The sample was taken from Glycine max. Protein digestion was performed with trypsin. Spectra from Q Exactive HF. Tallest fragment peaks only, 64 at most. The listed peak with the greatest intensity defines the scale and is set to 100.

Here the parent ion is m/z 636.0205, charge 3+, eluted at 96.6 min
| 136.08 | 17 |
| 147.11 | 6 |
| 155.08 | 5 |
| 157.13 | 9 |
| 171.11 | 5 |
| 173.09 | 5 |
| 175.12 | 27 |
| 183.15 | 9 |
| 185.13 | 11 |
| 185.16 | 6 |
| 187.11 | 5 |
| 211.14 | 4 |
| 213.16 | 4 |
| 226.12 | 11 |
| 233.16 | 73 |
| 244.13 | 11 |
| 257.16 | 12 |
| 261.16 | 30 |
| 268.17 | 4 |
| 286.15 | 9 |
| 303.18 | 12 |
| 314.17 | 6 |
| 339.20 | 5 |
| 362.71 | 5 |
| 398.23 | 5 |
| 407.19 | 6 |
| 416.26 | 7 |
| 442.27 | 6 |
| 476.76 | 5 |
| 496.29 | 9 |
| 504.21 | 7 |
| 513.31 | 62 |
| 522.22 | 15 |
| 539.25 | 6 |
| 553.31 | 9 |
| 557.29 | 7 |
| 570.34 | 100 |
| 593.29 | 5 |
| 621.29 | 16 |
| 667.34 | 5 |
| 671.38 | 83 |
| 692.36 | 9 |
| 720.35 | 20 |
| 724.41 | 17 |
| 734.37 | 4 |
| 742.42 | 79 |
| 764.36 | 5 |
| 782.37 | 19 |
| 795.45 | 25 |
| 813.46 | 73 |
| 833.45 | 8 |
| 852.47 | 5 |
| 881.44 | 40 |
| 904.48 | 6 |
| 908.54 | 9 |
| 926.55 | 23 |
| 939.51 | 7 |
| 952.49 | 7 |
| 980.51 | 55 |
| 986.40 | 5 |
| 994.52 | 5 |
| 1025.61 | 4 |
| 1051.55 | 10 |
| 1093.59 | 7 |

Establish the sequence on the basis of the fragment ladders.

A neutral mass of 1905.040 Da follows from the precursor at m/z 636.0205 with charge 3+.

y ions: C-terminus first, starting mass water plus a proton (19.018):
y1 175.12: +156.10 = R
y2 303.18: +128.06 = Q
y3 416.26: +113.08 = L/I
y4 513.31: +97.05 = P
y5 570.34: +57.03 = G
y6 671.38: +101.04 = T
y7 742.42: +71.04 = A
y8 813.46: +71.04 = A
y9 926.55: +113.09 = L/I
y10 1025.61: +99.06 = V
The gap from the last y ion to the whole peptide (MH+) is 880.44, which corresponds to an unresolved gap

b ions, from the N-terminus, starting at a proton (1.007):
b2 261.16: +260.15 = perhaps F + L/I (order unknown)
b4 539.25: +278.09 = perhaps D + Y, or F + M, or M + M(+15.99) (order unknown)
b5 667.34: +128.09 = K
b6 782.37: +115.03 = D
b7 881.44: +99.07 = V
b8 980.51: +99.07 = V
b9 1093.59: +113.08 = L/I

Together the steps give <gap 260.15><gap 278.09>KDVVLAATGPLQR, with each open stretch written as its mass. Read L as L or I.

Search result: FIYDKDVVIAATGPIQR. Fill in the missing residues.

FI weighs 260.152, for the gap of 260.15.
YD weighs 278.090, for the gap of 278.09.
The peptide's calculated mass is 1905.036 Da.

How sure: 99%
Peak assignments: 570.34 is y5; 671.38 is y6; 742.42 is y7; 813.46 is y8; 233.16 is a2; 513.31 is y4; 980.51 is b8; 881.44 is b7; 261.16 is b2; 175.12 is y1; 795.45 is y8-H2O; 926.55 is y9; 782.37 is b6; 136.08 is imm(Y); 724.41 is y7-H2O; 522.22 is int YDKD; 257.16 is y4(2+); 303.18 is y2; 185.13 is int IA; 244.13 is int DK; 553.31 is y5-NH3; 183.15 is int PI-CO; 908.54 is y9-H2O; 496.29 is y4-NH3; 157.13 is int IA-CO; 286.15 is y2-NH3; 416.26 is y3; 1093.59 is b9; 539.25 is b4; 407.19 is int YDK; 185.16 is int VI-CO; 442.27 is int KDVV; 314.17 is int DVV; 155.08 is int GP; 362.71 is y7-H2O(2+); 667.34 is b5; 339.20 is int PIQ; 173.09 is int AT; 398.23 is y8-H2O(2+); 764.36 is b6-H2O; 1025.61 is y10; 211.14 is int PI; 268.17 is int GPI; 213.16 is int VI